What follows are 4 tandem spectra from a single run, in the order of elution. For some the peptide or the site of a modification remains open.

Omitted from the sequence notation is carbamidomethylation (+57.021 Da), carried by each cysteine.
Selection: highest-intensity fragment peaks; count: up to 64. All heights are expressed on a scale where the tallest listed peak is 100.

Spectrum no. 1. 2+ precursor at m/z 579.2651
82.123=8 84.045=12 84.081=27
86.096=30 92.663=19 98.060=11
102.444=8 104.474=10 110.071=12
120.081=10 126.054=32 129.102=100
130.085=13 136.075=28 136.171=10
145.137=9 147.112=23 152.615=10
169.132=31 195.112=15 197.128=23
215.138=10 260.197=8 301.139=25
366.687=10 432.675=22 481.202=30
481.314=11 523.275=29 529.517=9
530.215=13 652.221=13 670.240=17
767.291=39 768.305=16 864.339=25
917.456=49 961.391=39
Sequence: VPPPPPCCHP (very likely, 85%)
Labelled peaks: [(98.060, "y1-H2O"), (110.071, "Imm-H"), (169.132, "a2"), (197.128, "b2"), (432.675, "y7^2"), (481.202, "y8^2"), (670.240, "y5"), (767.291, "y6"), (864.339, "y7"), (961.391, "y8")]

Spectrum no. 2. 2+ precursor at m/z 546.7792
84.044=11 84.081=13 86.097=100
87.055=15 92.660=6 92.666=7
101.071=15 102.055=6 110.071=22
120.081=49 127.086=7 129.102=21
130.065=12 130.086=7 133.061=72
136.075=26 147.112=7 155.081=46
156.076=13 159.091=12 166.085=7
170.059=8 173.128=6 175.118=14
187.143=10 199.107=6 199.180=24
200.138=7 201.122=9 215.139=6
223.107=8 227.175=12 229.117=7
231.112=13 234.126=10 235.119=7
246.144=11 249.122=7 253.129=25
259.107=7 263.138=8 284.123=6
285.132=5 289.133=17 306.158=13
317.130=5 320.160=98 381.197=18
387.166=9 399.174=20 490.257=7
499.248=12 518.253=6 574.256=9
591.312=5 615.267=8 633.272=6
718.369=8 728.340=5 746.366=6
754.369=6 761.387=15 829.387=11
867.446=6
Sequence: FNHFSLTLN (near certain, 99%)
Labelled peaks: [(86.097, "Imm-L/I"), (87.055, "Imm-N"), (110.071, "Imm-H"), (120.081, "Imm-F"), (133.061, "y1"), (229.117, "y2-NH3"), (234.126, "a2"), (246.144, "y2"), (399.174, "b3"), (615.267, "b5-H2O"), (633.272, "b5"), (718.369, "a6"), (728.340, "b6-H2O"), (746.366, "b6"), (829.387, "b7-H2O")]

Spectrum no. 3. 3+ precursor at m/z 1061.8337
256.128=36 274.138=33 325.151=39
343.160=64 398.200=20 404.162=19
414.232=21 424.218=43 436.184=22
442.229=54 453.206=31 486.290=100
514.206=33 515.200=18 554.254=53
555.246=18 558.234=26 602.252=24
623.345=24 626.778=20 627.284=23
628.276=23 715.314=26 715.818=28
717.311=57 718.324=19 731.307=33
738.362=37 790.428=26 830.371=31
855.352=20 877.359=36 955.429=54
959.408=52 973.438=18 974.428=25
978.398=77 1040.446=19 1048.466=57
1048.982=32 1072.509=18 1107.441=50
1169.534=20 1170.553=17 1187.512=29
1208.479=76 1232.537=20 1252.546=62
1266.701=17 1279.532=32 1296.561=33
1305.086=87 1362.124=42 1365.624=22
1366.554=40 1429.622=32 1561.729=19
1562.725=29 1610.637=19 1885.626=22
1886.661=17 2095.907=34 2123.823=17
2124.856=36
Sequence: EATVFDLPKFSVCGSSQESDSLPNSAHDR selected as M+3 (toss-up, 55%)
Labelled peaks: [(274.138, "a3"), (973.438, "y18^2")]

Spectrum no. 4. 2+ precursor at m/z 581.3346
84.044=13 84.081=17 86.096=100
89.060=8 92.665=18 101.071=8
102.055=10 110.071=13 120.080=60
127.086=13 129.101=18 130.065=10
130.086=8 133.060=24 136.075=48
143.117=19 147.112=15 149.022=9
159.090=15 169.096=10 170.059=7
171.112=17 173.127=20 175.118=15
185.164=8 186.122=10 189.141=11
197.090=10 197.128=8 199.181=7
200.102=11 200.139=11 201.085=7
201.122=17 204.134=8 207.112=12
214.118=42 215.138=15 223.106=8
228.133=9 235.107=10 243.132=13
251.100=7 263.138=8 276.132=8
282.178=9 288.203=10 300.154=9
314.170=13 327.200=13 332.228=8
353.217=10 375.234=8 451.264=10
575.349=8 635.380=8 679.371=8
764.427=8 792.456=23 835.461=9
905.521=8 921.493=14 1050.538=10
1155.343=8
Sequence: VNLAELFK(carb)GK (very likely, 85%)
Labelled peaks: [(84.044, "Imm-E-H2O"), (84.081, "Imm-K-NH3"), (86.096, "Imm-L/I"), (102.055, "Imm-E"), (120.080, "Imm-F"), (129.101, "y1-H2O"), (130.086, "y1-NH3"), (147.112, "y1"), (186.122, "a2"), (197.090, "b2-NH3"), (204.134, "y2"), (214.118, "b2"), (314.170, "LAE internal"), (327.200, "b3"), (375.234, "y3"), (635.380, "y5"), (764.427, "y6"), (835.461, "y7")]

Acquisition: The origin of the sample is Homo sapiens. Experimental condition: material: saliva. Digestion of the proteins employed trypsin. The instrument was Q Exactive, and the fragmentation method was HCD.